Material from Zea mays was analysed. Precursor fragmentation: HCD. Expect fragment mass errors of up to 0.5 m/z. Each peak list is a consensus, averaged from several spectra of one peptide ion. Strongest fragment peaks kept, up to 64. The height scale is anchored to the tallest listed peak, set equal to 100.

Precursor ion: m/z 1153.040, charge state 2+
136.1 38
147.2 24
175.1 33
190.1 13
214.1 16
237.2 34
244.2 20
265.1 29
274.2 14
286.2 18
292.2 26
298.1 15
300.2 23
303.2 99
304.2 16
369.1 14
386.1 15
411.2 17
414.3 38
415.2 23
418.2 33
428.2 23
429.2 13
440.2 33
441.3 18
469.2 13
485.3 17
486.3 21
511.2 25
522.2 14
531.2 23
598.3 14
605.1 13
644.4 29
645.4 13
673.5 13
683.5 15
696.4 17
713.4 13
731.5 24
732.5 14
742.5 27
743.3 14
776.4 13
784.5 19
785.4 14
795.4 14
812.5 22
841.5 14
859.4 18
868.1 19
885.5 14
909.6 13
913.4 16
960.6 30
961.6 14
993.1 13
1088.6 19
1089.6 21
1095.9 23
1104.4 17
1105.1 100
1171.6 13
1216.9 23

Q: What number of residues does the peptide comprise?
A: Number of residues: 18.

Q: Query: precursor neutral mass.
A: 2304.065 Da [(m/z − 1.00728) × 2].

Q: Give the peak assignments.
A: y1 +R (175.1) | y2 +Q (303.2) | y3 +D (418.2) | y4 +I (531.2) | y5 +L (644.4) | y6 +S (731.5) | y7 +Q (859.4) | y9 +QT (1088.6) | y11++ +EQ (673.5) | b2 +TY (265.1) | b3 +Y (428.2) | b8 (1089.6) | y2-NH3 (286.2) | y6-H2O (713.4) | y7-H2O (841.5) | a2 (237.2) | y8 or b7 (960.6) | Imm-Y (136.1) | y5 isotope (645.4) | y6 isotope (732.5)

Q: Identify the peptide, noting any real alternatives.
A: TYYQQFEEQQTQSLIDQR, 99%